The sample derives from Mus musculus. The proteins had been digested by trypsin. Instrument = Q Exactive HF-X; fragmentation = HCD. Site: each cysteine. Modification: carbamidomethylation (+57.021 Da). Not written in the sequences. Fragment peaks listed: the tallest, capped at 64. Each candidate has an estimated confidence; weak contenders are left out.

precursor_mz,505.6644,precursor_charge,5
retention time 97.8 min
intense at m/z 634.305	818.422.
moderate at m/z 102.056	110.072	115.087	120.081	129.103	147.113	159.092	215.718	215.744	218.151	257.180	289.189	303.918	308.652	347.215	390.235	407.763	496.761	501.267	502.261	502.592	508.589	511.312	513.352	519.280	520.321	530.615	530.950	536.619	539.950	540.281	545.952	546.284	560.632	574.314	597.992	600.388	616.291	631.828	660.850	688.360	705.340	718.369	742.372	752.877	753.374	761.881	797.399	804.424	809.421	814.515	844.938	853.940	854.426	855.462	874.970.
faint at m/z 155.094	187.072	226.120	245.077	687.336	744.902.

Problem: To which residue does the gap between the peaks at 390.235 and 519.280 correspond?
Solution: Difference 129.045, in line with glutamate (E) (residue mass 129.043).

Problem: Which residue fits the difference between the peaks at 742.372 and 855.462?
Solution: Subtraction gives 113.090, which matches the residue mass of leucine or isoleucine (L/I) (113.084).

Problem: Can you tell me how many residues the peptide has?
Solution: 23 amino acid residues.

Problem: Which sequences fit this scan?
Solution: DRVLEELHKAEDSLLAADETAAK, high

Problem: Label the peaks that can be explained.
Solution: y1 at 147.113, y2 at 218.151, y3 at 289.189, y4 at 390.235, y5 at 519.280, y6 at 634.305, y7 at 705.340, b6 at 742.372, b7 at 855.462, b8^2 at 496.761, b11^2 at 660.850, b12^2 at 718.369, b13^2 at 761.881, b14^2 at 818.422, b14^3 at 545.952, b15^2 at 874.970, y1-H2O at 129.103, y5-H2O at 501.267, y6-H2O at 616.291, y6-H2O^2 at 308.652, y7-H2O at 687.336, b13-H2O^2 at 752.877, b13-NH3^2 at 753.374, b14-H2O^2 at 809.421, precursor-NH3^5 at 502.261, precursor^4 at 631.828, AD internal at 187.072, ED internal at 245.077, imm(E) at 102.056, imm(H) at 110.072, b14^3 iso1 at 546.284

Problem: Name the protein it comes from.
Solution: Tropomyosin 1, alpha (Tpm1, F8WID5), residues 58 to 80.